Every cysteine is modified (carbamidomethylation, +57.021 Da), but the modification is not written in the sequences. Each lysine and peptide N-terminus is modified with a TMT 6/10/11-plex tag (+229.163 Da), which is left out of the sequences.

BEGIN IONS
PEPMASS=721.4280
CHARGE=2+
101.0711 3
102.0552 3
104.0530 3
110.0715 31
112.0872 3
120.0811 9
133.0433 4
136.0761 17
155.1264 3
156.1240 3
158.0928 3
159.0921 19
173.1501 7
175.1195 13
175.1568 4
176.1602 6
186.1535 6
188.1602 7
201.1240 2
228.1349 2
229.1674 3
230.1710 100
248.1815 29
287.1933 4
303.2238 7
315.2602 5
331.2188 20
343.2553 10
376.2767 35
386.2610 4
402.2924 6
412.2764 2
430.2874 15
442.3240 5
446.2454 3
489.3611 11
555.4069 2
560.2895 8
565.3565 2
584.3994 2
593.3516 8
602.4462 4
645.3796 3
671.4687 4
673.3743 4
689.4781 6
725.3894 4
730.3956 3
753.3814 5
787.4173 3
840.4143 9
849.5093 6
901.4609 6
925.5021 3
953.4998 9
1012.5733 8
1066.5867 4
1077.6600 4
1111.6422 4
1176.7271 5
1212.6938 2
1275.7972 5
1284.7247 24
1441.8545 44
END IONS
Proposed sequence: TVYCSLIK [99%]
Modifications: only the fixed ones; Monoisotopic mass: 1440.8416 Da; Error: -0.1 ppm; Backbone bonds with an ion: 7 of 7; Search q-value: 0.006; Protein: Eukaryotic translation initiation factor 3 subunit M (EIF3M, Q7L2H7); Protein's organism: Homo sapiens; Termini: one end was not made by the enzyme
Fragment annotation:
- imm C(cam), 133.04
- imm Y, 136.08
- intact tag, 230.17
- a1, 303.22
- b1, 331.22
- y1, 376.28
- a2, 402.29
- b2-H2O, 412.28
- b2, 430.29
- y2, 489.36
- a3, 565.36
- b3, 593.35
- y3, 602.45
- y4-H2O, 671.47
- y4, 689.48
- a4, 725.39
- b4, 753.38
- b5, 840.41
- y5, 849.51
- a6, 925.50
- b6, 953.50
- y6, 1012.57
- b7, 1066.59
- y7, 1111.64
- parent, 1441.85

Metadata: The sample originates from Homo sapiens. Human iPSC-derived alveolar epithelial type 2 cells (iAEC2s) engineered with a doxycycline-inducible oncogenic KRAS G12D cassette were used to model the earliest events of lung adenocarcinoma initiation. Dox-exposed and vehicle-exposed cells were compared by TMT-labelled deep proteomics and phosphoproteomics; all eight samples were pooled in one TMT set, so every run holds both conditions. Sample conditions: strain: iPSC line with NKX2-1 GFP and SFTPC tdTomato reporters; material: iPSC-derived alveolar epithelial type 2 cells; genotype: doxycycline-inducible KRAS G12D in AAVS1; extract: whole proteome; tmt mix: doxycycline vs vehicle. Proteolytic enzyme: trypsin. The measurements were made on Q Exactive HF-X. Fragment peaks have been charge-reduced to 1+ wherever their charge could be determined.